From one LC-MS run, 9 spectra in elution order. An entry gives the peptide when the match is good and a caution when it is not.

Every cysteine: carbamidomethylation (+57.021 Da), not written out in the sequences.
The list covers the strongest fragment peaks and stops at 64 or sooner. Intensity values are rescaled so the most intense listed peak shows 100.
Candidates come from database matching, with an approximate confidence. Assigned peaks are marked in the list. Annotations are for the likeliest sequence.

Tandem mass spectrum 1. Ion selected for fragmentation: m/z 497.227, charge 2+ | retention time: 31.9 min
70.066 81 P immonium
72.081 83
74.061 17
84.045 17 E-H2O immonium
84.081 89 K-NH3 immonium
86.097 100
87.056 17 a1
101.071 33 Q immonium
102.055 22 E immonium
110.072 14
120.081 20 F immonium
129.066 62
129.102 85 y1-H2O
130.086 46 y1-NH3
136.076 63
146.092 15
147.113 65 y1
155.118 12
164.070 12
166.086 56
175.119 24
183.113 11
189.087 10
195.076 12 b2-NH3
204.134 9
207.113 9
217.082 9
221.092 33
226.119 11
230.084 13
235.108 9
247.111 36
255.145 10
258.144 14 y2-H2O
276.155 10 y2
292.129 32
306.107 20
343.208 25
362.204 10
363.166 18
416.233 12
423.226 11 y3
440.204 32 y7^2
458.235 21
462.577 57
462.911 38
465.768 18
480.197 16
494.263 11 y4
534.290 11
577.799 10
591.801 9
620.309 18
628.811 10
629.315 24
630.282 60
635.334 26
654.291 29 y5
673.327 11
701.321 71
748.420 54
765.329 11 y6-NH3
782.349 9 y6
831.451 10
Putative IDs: {"NPQCAFEK": "firm, 99%"}
Probable second peptide in the scan: VM(ox)LTTAGGTK, charge 2, m/z 497.77; its peaks: b2 247.111, y4 362.204, y6 534.290, y7 635.334, y8 748.420

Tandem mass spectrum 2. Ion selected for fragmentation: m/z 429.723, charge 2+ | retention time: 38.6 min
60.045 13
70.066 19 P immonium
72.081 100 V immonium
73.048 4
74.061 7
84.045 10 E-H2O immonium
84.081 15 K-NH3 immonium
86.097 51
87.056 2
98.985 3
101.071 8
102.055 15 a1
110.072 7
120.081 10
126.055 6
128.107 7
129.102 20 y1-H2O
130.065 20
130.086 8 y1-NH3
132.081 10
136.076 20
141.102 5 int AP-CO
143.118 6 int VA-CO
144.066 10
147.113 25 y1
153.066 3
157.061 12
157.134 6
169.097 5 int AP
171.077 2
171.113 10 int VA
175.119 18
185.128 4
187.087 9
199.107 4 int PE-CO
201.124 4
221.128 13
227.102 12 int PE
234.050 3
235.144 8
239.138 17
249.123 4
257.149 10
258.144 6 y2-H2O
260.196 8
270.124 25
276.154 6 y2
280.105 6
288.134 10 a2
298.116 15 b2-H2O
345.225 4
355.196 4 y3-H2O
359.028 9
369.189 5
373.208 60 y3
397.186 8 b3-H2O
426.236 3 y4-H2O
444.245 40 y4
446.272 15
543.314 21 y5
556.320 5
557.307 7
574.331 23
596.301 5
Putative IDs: {"EWVAPEK": "good, 95%"}

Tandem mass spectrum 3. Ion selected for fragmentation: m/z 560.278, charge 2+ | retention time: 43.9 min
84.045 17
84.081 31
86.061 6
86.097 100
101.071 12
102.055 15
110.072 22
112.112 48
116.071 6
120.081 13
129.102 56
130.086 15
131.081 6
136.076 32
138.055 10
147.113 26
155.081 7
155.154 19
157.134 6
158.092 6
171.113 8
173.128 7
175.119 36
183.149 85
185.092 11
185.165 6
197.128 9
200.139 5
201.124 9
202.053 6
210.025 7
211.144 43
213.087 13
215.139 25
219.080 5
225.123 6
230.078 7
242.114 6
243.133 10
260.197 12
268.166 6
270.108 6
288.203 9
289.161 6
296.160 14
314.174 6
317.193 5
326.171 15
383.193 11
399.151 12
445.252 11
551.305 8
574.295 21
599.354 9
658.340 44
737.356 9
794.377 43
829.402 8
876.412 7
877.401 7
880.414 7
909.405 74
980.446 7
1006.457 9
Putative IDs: no reliable match

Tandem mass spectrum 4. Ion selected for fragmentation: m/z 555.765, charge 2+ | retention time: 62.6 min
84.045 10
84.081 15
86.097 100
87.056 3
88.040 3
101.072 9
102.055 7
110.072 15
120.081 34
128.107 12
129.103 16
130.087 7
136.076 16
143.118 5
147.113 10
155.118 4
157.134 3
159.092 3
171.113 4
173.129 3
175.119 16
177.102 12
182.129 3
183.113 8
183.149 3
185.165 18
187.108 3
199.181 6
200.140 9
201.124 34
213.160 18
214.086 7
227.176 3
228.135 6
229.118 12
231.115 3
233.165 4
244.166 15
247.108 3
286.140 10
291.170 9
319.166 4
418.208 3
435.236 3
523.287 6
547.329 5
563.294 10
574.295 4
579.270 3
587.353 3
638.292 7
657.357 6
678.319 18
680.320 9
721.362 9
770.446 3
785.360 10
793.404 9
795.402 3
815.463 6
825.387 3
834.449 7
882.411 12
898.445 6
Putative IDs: unknown

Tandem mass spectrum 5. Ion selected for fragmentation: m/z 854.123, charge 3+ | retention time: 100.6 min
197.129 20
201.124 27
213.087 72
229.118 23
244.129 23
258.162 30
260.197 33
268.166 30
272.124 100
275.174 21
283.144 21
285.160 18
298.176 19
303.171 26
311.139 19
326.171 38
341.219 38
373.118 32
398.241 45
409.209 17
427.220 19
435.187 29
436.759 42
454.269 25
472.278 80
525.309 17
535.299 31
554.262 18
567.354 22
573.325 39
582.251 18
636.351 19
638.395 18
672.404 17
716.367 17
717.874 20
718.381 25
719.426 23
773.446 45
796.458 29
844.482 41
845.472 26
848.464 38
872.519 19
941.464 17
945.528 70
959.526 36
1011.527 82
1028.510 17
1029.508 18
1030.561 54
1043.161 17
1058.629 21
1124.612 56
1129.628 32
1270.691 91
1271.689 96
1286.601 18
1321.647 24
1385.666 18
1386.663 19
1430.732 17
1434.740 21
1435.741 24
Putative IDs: unidentified

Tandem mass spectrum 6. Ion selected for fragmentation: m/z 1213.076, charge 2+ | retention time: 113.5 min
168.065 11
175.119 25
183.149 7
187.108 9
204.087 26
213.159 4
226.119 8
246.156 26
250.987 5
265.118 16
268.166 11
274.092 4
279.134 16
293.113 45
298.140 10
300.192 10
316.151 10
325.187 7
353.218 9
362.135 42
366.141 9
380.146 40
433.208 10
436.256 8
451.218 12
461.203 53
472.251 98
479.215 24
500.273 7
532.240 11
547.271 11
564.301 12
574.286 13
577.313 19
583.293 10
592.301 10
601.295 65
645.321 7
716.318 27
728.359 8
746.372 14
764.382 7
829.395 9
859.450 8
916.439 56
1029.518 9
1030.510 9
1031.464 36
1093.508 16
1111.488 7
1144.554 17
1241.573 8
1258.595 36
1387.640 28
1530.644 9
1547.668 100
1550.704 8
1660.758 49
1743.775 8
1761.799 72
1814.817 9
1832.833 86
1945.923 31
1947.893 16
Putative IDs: no peptide assigned

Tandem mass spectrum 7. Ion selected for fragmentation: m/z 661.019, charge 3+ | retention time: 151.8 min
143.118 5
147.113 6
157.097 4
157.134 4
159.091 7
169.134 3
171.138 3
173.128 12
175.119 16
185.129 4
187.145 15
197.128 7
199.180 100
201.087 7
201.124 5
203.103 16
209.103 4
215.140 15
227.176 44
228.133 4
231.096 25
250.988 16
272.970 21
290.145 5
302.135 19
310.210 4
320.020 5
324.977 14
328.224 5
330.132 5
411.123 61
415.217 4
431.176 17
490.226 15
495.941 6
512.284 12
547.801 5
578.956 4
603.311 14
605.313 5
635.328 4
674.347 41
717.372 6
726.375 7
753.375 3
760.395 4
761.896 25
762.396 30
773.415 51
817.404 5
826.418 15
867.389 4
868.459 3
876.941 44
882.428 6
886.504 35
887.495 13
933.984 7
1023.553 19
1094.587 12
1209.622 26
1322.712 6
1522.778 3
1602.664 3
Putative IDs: unknown

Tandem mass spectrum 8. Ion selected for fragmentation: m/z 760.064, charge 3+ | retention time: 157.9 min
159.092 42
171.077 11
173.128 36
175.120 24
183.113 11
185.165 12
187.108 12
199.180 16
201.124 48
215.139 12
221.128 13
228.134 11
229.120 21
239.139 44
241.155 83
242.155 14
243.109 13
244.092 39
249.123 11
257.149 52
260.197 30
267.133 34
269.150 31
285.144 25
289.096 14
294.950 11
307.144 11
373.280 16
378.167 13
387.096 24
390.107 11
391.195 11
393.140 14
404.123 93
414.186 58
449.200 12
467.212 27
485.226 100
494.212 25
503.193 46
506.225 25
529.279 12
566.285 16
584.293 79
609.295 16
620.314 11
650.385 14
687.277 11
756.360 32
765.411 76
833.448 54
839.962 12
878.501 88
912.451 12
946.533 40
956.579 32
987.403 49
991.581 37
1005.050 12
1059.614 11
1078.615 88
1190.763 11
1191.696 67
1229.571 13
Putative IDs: no reliable match

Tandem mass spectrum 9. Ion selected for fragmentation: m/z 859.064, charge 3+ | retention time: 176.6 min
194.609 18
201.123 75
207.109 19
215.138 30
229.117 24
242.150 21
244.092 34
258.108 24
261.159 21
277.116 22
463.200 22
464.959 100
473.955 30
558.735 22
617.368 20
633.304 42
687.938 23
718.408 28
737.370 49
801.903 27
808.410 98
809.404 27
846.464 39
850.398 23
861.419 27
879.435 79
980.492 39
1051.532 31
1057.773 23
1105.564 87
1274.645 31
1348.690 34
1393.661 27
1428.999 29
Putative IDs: unassigned

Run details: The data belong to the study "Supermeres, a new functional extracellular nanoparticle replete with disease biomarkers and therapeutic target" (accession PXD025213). The sample was obtained from Homo sapiens. Extracellular nanoparticles (small extracellular vesicles, non-vesicular fractions, exomeres and supermeres) were isolated from DiFi colorectal cancer cells by sequential ultracentrifugation and iodixanol gradients. Their proteomes were compared by LC-MS/MS to define the protein content of supermeres. Enzyme used for proteolysis: trypsin. Tandem mass spectra were obtained on Q Exactive Plus by means of HCD fragmentation.